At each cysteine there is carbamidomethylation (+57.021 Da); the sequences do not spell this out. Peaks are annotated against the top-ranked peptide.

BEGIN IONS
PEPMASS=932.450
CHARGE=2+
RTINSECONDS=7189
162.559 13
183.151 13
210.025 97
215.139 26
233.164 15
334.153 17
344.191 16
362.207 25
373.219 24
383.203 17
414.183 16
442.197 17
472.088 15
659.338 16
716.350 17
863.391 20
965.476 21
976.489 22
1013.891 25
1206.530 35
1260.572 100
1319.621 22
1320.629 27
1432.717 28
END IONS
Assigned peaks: 373.219 is y3, 414.183 is b4-18, 863.391 is y8, 976.489 is y9, 1206.530 is y11, 1319.621 is b12, 1320.629 is b12 13C, 1432.717 is y13
Candidate sequences:
* MNSVLIDDLASCATPTR - 90%
Elemental formula: C76H130N22O28S2 | Calculated monoisotopic mass: 1862.8866 Da | Protein match: C-type LECtin (hrg-11.3, G5ECR0) | Measured neutral mass: 1862.885 Da | Order not shown by the fragments: M1-V4, A10-C12, A13-T14, P15-R17

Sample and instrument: Organism(s): Caenorhabditis elegans. Recorded for this sample: material: whole worms; extract: tryptic digest of worm lysate. Enzyme used for proteolysis: trypsin. Instrument | Q Exactive.